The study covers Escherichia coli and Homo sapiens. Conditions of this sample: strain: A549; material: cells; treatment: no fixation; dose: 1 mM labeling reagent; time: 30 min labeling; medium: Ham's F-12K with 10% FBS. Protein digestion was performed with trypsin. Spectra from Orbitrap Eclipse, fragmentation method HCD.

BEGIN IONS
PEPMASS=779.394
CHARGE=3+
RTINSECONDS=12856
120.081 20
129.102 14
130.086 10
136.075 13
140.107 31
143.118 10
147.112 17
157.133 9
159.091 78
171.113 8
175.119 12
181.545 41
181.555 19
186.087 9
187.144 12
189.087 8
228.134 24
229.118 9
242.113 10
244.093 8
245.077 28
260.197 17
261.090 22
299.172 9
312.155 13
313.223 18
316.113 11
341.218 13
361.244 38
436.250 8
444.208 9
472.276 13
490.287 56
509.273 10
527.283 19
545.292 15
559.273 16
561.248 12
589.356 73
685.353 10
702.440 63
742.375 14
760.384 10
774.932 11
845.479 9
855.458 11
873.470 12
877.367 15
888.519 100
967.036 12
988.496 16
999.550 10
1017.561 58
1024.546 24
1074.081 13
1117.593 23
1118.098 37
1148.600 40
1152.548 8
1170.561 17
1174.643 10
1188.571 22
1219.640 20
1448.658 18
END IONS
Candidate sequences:
1) SKEQM(+15.99)ELHHQNLNLQETLK, 0.80
Precursor neutral mass: 2335.160 Da
Peak annotations: 490.29 (y4), 361.24 (y3), 147.11 (y1), 260.20 (y2), 129.10 (y1-H2O), 472.28 (y4-H2O), 130.09 (y1-NH3), 845.48 (y7)